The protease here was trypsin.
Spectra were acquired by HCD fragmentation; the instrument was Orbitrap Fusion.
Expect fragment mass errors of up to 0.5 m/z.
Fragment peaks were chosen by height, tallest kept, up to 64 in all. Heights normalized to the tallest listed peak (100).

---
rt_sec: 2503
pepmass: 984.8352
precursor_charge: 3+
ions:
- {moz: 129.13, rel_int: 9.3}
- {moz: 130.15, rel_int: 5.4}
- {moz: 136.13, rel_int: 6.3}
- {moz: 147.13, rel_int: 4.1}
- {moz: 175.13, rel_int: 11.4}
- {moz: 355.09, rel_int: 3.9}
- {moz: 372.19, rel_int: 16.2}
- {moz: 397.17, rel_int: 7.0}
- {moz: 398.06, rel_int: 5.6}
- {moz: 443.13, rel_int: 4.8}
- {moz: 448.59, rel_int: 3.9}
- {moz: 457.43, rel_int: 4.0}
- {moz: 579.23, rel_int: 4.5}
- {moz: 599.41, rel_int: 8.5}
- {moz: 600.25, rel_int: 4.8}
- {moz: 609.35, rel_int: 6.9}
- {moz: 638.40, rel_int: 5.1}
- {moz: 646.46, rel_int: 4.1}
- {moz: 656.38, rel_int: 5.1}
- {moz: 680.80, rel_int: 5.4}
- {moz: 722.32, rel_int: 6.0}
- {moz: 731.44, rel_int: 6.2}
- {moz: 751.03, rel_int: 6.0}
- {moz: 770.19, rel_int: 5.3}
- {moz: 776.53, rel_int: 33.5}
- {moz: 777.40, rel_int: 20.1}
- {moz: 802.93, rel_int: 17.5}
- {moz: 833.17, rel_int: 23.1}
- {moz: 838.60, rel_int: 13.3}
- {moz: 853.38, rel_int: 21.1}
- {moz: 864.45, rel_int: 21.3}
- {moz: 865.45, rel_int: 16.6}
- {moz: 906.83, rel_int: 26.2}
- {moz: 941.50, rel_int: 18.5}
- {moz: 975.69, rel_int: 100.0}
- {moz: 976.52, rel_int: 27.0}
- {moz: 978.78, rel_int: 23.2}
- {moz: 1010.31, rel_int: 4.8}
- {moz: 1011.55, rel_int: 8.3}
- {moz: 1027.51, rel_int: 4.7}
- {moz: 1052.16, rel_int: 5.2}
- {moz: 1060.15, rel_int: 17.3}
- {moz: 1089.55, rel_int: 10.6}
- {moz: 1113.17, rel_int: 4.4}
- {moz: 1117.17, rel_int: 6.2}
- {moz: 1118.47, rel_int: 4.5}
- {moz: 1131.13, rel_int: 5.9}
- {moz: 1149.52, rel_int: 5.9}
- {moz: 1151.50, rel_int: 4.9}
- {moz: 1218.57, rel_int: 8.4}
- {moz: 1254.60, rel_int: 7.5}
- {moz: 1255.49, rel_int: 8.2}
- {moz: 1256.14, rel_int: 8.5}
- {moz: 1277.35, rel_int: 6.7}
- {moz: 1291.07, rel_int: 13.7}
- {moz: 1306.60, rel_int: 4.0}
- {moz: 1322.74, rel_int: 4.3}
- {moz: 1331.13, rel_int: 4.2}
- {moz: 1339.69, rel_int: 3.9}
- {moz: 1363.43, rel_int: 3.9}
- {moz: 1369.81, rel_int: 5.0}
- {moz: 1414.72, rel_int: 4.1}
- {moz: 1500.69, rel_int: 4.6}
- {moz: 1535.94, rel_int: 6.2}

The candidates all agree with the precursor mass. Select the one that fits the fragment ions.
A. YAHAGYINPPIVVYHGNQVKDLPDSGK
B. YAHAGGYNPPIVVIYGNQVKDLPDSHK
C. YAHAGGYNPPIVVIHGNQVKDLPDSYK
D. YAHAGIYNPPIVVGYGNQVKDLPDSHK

Answer: C
How many b and y ions match? 9 for A, 12 for B, 17 for C and 10 for D.

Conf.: very strong, 99%
Ions assigned: 776.53 (b_22-NH3+++ or b_22-H2O+++); 906.83 (y_16++ or y_25+++); 978.78 (precursor-H2O+++); 1060.15 (y_19++); 372.19 (b_3); 1291.07 (y_24++); 129.13 (y_1-H2O); 1256.14 (y_23++); 1218.57 (y_22-H2O++ or y_22-NH3++); 1011.55 (y_18++); 397.17 (y_3); 609.35 (y_5); 1117.17 (y_20++); 751.03 (y_13++); 722.32 (y_6); 443.13 (b_4); 1500.69 (y_13); 147.13 (y_1); 1306.60 (y_11); 1339.69 (b_13)